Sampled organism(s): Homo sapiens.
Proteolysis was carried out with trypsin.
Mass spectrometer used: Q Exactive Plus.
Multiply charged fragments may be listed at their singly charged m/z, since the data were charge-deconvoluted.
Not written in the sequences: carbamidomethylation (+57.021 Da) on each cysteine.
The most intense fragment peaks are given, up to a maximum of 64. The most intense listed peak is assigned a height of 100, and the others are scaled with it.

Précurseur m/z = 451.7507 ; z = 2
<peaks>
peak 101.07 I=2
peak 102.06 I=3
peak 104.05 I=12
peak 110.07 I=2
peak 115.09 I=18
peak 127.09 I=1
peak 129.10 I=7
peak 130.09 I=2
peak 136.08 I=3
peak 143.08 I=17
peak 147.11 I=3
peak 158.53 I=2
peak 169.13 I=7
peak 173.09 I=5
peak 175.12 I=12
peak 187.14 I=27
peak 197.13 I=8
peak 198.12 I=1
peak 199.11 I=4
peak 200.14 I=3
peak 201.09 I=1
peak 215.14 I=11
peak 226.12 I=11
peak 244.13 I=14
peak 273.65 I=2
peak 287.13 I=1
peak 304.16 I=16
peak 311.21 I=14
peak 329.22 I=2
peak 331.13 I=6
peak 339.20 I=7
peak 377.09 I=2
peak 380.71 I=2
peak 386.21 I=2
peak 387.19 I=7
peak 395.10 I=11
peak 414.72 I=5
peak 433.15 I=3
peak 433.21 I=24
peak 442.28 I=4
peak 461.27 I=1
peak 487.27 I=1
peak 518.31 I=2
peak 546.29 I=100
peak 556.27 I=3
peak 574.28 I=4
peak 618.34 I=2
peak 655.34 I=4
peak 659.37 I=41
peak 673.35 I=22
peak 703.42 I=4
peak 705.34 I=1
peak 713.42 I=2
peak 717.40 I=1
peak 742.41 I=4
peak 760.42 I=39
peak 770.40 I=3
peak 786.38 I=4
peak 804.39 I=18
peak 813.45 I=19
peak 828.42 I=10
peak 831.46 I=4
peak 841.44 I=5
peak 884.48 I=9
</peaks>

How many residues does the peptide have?
The peptide is 8 residues long.

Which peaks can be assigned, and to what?
| m/z | ion |
|---|---|
| 175.12 | y1+ |
| 304.16 | y2+ |
| 433.21 | y3+ |
| 546.29 | y4+ |
| 273.65 | y4++ |
| 659.37 | y5+ |
| 760.42 | y6+ |
| 380.71 | y6++ |
| 831.46 | y7+ |
| 143.08 | b2+ |
| 244.13 | b3+ |
| 287.13 | y2-NH3+ |
| 742.41 | y6-H2O+ |
| 813.45 | y7-H2O+ |
| 226.12 | b3-H2O+ |
| 339.20 | b4-H2O+ |
| 115.09 | a2+ |
| 173.09 | internal AT |
| 187.14 | internal TI-CO |
| 197.13 | internal TI-H2O |
| 215.14 | internal TI |
| 102.06 | imm. E |

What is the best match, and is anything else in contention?
AATIIEER
Match probability: 0.99

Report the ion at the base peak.
Peak at m/z 546.29, assigned y4+: the last 4 residues (IEER), charge 1+.